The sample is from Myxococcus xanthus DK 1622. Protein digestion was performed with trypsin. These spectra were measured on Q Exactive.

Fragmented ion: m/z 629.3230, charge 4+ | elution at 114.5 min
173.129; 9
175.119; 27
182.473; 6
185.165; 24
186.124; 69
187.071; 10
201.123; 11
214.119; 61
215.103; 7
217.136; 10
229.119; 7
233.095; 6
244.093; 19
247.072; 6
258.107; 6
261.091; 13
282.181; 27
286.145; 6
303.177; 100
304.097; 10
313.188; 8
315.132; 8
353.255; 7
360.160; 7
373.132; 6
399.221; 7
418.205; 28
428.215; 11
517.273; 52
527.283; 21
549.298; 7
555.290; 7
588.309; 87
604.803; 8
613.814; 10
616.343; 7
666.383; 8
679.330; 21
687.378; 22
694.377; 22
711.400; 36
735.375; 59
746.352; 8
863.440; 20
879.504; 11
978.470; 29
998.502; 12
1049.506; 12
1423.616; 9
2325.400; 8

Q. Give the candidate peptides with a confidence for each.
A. NVVDVLAPALVGMDAADQFAVDQR
Estimated confidence: 0.99

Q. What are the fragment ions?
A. 175.119 y1, 186.124 a2, 187.071 int. DA, 214.119 b2, 215.103 int. VD, 244.093 int. DQ, 258.107 int. DAA, 282.181 int. LAP, 286.145 y5-NH3++, 303.177 y2, 304.097 int. GMD, 313.188 b3, 315.132 int. ADQ, 399.221 int. DVLA, 418.205 y3, 428.215 b4, 517.273 y4, 527.283 b5, 588.309 y5, 694.377 b7-NH3, 711.400 b7, 735.375 y6, 863.440 y7, 879.504 b9, 978.470 y8, 1049.506 y9, 1423.616 y13

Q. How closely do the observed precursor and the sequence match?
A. The theoretical m/z is 629.3219, which gives an error of +1.8 ppm.

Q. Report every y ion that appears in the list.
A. y1, y2, y3, y4, y5, y6, y7, y8, y9 and y13.

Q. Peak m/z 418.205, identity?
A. m/z 418.205 is due to y3, that is, the last 3 residues (DQR), charge 1+.